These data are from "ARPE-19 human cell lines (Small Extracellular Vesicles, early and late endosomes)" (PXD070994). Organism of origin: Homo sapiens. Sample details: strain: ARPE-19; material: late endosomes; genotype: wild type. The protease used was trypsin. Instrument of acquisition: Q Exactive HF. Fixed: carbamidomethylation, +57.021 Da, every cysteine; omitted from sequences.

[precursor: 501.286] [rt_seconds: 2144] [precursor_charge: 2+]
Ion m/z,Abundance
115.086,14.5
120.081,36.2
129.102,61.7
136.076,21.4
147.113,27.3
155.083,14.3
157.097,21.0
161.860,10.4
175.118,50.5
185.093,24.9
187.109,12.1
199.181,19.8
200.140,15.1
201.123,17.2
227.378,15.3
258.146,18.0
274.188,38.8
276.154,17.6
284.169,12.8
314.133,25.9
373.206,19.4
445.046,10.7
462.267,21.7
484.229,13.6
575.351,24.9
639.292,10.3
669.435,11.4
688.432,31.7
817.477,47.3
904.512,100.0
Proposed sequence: PSELLTSVR (99%)
Modified residues: none | Intensity explained: 52% | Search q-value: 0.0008 | Protein: Nck-associated protein 1 (NCKAP1, Q9Y2A7) | Residues: 736-744 | Measured neutral mass: 1000.557 Da
Peaks accounted for:
a2	157.097
y1	175.118
b2	185.093
internal SV	187.109
y2	274.188
b3	314.133
y4	462.267
y5	575.351
y6	688.432
y7	817.477
y8	904.512